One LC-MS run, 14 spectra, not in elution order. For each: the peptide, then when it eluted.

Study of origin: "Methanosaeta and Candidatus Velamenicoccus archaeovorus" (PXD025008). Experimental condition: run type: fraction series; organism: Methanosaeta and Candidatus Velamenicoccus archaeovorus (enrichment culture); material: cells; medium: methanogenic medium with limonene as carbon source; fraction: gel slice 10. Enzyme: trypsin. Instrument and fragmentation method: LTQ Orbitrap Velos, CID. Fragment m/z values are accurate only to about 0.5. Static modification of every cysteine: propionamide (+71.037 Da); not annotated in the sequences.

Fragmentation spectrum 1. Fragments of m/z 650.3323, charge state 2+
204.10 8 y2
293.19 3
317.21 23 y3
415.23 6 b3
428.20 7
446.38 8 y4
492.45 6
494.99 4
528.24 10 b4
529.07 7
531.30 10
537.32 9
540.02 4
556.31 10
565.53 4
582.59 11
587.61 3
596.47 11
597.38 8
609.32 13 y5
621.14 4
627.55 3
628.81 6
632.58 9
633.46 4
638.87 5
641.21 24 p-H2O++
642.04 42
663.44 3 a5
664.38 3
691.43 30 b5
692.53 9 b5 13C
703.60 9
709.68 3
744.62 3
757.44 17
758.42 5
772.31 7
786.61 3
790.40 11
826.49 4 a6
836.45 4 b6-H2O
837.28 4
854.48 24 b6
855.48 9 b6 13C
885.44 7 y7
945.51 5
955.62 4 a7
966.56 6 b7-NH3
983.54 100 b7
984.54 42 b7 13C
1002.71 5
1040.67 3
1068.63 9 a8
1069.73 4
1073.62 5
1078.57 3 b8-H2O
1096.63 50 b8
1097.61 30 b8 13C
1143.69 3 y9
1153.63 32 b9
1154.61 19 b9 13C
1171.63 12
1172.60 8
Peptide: REELYYELGK 0.99
RT (min): 36.3

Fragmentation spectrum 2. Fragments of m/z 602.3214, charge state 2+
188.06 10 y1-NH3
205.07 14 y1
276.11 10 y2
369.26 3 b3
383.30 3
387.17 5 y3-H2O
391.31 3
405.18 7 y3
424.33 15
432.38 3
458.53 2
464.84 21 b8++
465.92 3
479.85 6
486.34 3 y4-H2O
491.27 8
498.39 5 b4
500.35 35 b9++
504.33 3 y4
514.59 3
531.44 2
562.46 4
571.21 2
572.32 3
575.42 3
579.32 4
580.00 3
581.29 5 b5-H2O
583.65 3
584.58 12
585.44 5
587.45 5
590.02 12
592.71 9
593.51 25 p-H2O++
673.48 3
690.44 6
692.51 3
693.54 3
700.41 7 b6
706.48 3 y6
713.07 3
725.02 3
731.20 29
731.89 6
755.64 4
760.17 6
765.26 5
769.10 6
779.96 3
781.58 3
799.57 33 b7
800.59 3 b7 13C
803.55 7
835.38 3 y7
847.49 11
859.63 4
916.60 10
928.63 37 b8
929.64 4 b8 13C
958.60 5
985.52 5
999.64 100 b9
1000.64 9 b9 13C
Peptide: RIVETTVEAW 0.99
RT (min): 42.6

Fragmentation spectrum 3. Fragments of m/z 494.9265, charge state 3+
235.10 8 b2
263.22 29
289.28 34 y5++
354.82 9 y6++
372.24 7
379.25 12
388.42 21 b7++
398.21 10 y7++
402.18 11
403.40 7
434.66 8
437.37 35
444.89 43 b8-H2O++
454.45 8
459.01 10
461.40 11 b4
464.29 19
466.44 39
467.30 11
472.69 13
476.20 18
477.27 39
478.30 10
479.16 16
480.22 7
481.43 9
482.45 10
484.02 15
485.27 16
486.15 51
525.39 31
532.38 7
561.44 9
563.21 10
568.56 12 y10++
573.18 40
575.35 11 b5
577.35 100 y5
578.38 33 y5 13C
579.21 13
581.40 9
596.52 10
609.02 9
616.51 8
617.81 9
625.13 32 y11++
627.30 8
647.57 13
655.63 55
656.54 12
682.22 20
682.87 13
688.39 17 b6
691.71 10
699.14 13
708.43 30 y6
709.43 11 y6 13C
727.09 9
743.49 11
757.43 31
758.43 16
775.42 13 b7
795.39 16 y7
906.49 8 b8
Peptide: AYIINISMPGFEK 0.99
RT (min): 67.0

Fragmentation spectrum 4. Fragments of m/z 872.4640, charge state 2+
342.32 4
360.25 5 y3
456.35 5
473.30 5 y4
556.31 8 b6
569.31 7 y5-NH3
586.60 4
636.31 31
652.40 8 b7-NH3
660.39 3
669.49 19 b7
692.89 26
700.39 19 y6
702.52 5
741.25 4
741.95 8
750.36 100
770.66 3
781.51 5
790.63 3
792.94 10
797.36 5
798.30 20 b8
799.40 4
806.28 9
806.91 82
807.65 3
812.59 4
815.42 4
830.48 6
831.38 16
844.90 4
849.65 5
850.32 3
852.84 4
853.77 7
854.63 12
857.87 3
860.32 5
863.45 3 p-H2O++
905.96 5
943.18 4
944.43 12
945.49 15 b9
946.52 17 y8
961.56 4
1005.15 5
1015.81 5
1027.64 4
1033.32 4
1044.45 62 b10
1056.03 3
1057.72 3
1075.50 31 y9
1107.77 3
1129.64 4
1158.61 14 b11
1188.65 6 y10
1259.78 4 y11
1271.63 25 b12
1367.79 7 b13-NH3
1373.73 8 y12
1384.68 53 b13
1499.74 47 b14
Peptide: DAALNAIEM[Oxidation]VNLLDII 0.99
RT (min): 77.0

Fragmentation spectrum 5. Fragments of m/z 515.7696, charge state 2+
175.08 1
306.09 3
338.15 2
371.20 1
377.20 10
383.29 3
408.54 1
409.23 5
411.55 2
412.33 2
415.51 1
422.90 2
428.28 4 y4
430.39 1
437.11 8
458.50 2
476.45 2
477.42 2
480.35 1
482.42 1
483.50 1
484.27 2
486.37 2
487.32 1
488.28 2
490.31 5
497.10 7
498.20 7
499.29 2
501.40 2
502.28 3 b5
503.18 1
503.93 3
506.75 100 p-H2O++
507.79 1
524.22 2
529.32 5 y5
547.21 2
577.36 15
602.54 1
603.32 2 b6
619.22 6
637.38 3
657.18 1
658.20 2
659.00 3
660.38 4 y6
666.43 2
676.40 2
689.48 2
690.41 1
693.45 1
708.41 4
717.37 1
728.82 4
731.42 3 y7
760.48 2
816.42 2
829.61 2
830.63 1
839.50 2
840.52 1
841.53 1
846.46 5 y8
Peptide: AIDAMTPVGR 0.95
RT (min): 31.4

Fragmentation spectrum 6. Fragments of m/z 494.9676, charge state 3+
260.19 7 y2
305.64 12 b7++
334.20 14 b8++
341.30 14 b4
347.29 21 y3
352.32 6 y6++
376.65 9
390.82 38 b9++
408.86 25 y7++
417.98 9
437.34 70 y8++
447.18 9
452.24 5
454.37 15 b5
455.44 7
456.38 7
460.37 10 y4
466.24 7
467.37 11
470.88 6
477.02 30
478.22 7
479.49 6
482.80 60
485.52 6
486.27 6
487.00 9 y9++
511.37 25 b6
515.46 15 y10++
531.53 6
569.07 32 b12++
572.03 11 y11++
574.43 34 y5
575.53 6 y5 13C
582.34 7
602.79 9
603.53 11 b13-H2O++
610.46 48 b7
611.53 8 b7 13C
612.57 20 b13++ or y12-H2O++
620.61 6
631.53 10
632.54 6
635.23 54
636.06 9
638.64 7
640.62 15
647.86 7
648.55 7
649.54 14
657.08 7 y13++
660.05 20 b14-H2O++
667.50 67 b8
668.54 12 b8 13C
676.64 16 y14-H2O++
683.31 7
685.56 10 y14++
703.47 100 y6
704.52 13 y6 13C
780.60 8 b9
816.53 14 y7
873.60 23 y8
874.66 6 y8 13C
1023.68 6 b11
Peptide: IGAVLGVGIENISIK 0.99
RT (min): 61.4

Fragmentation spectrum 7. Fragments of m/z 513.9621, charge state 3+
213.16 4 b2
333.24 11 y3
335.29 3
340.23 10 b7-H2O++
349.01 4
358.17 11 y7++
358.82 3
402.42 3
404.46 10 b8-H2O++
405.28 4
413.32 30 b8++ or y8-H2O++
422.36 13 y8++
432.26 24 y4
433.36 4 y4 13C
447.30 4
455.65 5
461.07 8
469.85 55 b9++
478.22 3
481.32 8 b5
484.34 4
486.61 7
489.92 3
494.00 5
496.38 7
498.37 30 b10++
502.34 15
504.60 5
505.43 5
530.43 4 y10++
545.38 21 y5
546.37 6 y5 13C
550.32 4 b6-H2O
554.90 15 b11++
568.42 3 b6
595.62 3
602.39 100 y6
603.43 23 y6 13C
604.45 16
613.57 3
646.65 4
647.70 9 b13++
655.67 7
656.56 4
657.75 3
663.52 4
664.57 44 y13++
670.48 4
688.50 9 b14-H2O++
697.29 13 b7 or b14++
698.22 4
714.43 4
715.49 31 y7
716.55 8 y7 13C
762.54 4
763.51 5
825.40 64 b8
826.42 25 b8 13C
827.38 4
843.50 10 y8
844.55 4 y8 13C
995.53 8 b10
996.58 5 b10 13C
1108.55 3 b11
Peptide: VIGPNSEQLGIVSVK 0.99
RT (min): 46.3

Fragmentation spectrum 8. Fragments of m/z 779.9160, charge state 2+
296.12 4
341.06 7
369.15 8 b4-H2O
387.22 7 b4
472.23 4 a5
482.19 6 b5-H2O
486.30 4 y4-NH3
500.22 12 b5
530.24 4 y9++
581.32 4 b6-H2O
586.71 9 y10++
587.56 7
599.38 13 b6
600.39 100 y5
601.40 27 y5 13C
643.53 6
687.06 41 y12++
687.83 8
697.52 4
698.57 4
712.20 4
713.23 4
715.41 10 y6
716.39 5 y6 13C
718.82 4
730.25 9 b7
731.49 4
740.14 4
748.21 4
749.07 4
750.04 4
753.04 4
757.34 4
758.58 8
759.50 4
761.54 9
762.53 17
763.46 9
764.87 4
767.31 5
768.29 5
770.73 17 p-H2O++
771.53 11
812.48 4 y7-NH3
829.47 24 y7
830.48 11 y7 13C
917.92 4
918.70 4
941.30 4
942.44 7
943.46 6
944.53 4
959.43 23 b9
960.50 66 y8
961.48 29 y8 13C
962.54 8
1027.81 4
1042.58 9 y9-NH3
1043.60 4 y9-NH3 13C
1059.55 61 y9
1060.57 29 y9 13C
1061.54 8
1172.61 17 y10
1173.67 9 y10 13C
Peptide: ADSLIVMNDPSLKR 0.99
RT (min): 41.2

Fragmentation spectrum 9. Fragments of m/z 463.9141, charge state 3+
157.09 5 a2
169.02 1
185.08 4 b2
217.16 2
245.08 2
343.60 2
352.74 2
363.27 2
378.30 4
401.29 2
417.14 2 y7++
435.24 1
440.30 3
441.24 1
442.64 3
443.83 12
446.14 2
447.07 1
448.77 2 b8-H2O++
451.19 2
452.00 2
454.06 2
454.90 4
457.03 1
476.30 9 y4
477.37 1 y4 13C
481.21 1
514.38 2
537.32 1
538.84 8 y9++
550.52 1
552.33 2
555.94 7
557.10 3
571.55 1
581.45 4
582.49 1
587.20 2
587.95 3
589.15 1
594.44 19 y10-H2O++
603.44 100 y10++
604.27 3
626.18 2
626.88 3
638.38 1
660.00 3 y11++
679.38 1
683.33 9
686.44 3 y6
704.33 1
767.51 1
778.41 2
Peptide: AIEDKM[Oxidation]PLLSEK 0.99
RT (min): 27.6

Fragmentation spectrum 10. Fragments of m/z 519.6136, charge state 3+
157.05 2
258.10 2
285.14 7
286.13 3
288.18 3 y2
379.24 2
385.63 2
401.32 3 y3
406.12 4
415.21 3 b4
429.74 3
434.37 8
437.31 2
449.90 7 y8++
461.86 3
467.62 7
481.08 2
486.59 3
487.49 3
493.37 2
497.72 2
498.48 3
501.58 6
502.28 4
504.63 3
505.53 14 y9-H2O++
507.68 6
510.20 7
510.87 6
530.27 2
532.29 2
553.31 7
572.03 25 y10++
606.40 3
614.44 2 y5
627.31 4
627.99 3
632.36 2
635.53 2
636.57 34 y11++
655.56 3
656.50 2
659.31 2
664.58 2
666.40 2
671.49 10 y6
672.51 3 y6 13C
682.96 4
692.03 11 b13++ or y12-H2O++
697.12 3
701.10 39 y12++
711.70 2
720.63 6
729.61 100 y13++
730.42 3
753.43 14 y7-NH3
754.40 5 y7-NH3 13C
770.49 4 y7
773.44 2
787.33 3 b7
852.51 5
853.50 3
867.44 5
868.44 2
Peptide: VGEEDEKVGVNIIR 0.99
RT (min): 36.6

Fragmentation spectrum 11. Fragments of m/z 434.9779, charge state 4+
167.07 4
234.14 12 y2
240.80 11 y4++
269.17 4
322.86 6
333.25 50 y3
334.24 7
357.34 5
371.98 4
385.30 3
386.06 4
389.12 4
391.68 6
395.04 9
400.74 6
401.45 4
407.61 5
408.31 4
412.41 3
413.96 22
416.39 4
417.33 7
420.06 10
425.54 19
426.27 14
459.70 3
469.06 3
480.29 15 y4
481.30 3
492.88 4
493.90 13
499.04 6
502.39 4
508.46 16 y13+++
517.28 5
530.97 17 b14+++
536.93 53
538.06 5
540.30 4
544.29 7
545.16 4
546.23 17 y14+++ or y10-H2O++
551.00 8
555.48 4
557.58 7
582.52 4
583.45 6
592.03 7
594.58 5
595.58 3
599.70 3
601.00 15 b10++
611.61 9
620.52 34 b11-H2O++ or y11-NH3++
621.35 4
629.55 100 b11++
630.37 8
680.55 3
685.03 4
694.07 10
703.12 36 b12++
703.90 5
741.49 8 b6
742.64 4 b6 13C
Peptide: TLHEFIKDESGFVSK 0.99
RT (min): 43.3

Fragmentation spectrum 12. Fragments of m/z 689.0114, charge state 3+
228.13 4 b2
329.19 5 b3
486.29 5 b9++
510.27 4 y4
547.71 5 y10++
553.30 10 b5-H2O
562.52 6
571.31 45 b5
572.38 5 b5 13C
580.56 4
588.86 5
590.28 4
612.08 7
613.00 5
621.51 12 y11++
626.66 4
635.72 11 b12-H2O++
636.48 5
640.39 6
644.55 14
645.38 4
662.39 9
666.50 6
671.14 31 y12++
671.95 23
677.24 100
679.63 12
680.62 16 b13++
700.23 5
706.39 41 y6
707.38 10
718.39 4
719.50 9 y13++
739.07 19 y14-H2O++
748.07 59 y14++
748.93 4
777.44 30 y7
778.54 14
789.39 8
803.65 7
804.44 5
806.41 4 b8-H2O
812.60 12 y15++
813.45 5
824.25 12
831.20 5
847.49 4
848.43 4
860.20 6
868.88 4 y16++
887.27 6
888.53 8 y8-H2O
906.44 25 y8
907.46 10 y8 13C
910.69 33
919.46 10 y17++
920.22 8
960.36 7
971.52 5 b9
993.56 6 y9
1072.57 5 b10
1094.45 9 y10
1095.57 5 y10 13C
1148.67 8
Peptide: VQTLEGPVM[Oxidation]TSEAPVSFEK 0.99
RT (min): 46.8

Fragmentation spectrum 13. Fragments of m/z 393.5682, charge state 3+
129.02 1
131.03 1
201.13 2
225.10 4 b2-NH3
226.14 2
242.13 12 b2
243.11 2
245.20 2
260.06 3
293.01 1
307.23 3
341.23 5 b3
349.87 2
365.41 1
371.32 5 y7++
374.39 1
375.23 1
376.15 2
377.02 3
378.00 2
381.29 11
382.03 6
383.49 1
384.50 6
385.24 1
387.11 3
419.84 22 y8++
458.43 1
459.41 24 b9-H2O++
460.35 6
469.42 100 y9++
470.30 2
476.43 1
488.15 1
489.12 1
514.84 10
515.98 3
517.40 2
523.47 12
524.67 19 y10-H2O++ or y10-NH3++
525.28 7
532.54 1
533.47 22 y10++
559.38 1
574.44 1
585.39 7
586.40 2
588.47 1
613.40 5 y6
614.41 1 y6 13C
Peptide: IQVPKPSNAPK 0.99
RT (min): 19.9

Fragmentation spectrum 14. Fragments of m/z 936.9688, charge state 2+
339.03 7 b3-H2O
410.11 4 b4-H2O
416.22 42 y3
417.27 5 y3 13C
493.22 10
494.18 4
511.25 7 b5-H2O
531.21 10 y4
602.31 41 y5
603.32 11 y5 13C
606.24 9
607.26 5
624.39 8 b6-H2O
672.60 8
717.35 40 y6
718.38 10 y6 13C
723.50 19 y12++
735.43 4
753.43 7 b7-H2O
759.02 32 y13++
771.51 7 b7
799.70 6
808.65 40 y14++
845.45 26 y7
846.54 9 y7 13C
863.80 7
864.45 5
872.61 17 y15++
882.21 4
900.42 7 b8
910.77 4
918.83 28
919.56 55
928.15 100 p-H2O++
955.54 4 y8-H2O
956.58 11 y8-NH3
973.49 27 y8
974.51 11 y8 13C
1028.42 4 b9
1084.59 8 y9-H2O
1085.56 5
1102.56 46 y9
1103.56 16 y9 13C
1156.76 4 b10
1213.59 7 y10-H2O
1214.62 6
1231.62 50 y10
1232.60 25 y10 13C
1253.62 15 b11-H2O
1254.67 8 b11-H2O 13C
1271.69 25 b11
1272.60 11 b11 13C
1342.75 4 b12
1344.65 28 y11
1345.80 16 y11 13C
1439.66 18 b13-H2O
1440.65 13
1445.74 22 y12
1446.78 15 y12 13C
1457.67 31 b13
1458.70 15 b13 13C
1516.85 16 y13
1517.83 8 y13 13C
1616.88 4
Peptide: EQVATLEEQKDADLQR 0.99
RT (min): 30.4